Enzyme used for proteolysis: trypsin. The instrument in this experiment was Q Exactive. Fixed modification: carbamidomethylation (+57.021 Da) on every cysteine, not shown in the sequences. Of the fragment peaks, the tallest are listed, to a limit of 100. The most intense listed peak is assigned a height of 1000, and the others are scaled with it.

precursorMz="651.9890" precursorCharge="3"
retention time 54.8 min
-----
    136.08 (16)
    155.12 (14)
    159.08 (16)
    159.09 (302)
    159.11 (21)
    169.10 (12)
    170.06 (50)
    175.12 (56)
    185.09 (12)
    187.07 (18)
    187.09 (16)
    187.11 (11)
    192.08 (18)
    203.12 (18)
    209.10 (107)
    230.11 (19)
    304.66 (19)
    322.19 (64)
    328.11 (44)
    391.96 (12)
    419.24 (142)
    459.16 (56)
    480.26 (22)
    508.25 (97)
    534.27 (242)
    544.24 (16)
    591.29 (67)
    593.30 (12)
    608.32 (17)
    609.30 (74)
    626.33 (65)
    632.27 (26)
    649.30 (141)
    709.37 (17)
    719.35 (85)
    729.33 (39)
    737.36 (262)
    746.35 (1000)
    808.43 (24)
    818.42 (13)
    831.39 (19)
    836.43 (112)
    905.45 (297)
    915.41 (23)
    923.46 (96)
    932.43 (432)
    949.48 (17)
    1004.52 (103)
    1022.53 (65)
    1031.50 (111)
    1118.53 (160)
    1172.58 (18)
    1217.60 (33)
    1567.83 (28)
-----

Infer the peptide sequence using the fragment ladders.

For the precursor at m/z 651.9890 in charge state 3+, the neutral mass is 1952.945 Da.

y-ion series, C-terminus onward, starting at 19.018 (water plus a proton):
y1 175.12: +156.10 = R
y3 419.24: +244.12 = a gap, perhaps F + P, or L/I + M
y4 534.27: +115.03 = D
y5 649.30: +115.03 = D
y6 746.35: +97.05 = P
y7 932.43: +186.08 = W
y8 1031.50: +99.07 = V
y9 1118.53: +87.03 = S
y10 1217.60: +99.07 = V
Delta (MH+ - last y): 736.35 = a gap of unknown composition

The b-ion series, read from the N-terminus, with a start of 1.007 (one proton):
b2 209.10: +208.09 = a gap, perhaps A + H
b3 322.19: +113.09 = L/I
b ion 508.25: +186.06 = a gap, perhaps W, or A + D, or E + G
b ion 609.30: +101.05 = T
b ion 737.36: +128.06 = Q
b ion 836.43: +99.07 = V
b ion 923.46: +87.03 = S
b ion 1022.53: +99.07 = V

Partial sequence: [gap 208.09]L[gap 186.06]TQVSVWPDD[gap 244.12]R. Each L may be isoleucine.

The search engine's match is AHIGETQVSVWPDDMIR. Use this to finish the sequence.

AH accounts for the 208.09 gap (calc. 208.096).
GE accounts for the 186.06 gap (calc. 186.064).
MI accounts for the 244.12 gap (calc. 244.125).
Its calculated mass is 1952.941 Da, and the precursor gives 1952.945.

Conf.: 99%
Interpreted peaks:
159.08,internal GE-CO
159.09,imm(W)
159.11,internal VS-CO
169.10,internal VS-H2O
175.12,y1
187.07,internal GE
187.11,internal VS
209.10,b2
230.11,internal TQ
322.19,b3
328.11,internal PDD
419.24,y3
459.16,internal PDDM
480.26,a5
508.25,b5
534.27,y4
591.29,b6-H2O
609.30,b6
632.27,y5-NH3
649.30,y5
709.37,a7
719.35,b7-H2O
729.33,y6-NH3
737.36,b7
746.35,y6
808.43,a8
818.42,b8-H2O
836.43,b8
905.45,b9-H2O
915.41,y7-NH3
923.46,b9
932.43,y7
1004.52,b10-H2O
1022.53,b10
1031.50,y8
1118.53,y9
1217.60,y10